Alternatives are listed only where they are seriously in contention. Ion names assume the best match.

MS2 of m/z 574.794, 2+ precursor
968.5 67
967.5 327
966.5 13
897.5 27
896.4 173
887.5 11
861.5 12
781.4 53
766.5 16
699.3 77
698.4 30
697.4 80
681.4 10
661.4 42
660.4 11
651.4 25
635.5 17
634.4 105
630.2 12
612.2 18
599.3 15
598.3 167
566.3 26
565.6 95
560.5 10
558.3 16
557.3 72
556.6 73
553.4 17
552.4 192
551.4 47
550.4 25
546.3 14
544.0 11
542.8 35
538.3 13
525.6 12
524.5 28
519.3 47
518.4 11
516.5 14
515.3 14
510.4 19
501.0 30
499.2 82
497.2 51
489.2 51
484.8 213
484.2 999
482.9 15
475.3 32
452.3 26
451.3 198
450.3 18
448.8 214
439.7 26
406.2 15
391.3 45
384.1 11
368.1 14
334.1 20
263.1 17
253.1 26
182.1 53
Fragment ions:
y1: 182.1
y2: 253.1
b2: 519.3
b3: 634.4
b4: 781.4
b5: 896.4
b6: 967.5
y4-H2O: 497.2
precursor-H2O++: 565.6
b3 isotope: 635.5
b5 isotope: 897.5
b6 isotope: 968.5
Putative peptide: [TMTpro]-TIDFDAY
Conf.: secure
Formula: C47[13C]7H78N8[15N]2O17
Calculated mass: 1147.5722 Da
Neutral mass: 1147.573 Da
Residues whose order the peaks leave open: T1-I2

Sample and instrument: Organism(s): Homo sapiens. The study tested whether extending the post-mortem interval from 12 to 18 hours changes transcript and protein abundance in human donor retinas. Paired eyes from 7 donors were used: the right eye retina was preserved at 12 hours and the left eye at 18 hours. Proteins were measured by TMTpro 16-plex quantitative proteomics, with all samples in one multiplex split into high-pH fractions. Protein cleavage by trypsin. Peptides were fragmented with CID and the spectra were recorded on Orbitrap Eclipse. Fragments were measured at unit resolution, so match them within 0.5 m/z.